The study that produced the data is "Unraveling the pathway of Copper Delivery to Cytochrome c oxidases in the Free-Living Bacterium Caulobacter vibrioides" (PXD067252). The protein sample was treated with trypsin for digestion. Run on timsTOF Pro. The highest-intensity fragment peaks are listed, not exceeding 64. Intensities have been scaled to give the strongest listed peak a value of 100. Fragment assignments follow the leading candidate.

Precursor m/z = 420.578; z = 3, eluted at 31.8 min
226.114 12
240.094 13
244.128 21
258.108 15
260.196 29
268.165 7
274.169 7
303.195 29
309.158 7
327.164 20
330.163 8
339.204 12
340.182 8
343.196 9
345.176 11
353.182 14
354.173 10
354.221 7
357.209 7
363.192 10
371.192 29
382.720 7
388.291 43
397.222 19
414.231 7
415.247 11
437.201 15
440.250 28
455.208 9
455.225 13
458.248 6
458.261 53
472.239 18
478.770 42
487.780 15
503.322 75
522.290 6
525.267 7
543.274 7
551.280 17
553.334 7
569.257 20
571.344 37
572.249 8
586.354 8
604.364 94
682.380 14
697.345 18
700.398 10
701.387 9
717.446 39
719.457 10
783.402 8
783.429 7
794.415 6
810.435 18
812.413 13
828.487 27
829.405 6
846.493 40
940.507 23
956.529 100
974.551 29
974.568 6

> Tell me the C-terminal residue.
Lysine [K].

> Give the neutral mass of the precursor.
1258.712 Da, calculated as (m/z − 1.00728) × 3.

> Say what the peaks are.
[(260.196, "y2 +IK"), (388.291, "y3 +K"), (503.322, "y4 +D"), (604.364, "y5 +T"), (717.446, "y6 +L"), (846.493, "y7 +E"), (974.551, "y8 +Q"), (487.780, "y8++"), (414.231, "b4"), (543.274, "b5 +E"), (586.354, "y5-H2O"), (828.487, "y7-H2O"), (956.529, "y8-H2O"), (478.770, "y8-H2O++"), (268.165, "b3-H2O"), (525.267, "b5-H2O"), (244.128, "internal DK"), (258.108, "internal QE"), (327.164, "internal TDK-H2O"), (330.163, "internal LTD"), (343.196, "internal TIQ"), (345.176, "internal TDK"), (353.182, "internal IQE-H2O"), (357.209, "internal DKI"), (371.192, "internal IQE"), (458.261, "internal LTDK"), (472.239, "internal TIQE")]

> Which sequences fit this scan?
1. ATIQELTDKIK	99%

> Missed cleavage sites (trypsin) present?
The enzyme failed to cut after K9, giving a count of 1.

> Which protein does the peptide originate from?
Nonspecific lipid-transfer protein (CCNA_02337, A0A0H3CBU0), residues 2 to 12.

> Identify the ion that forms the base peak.
Peak at m/z 956.529, assigned y8-H2O: the last 8 residues (QELTDKIK), charge 1+ after loss of water.

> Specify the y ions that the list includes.
y2, y3, y4, y5, y6, y7 and y8.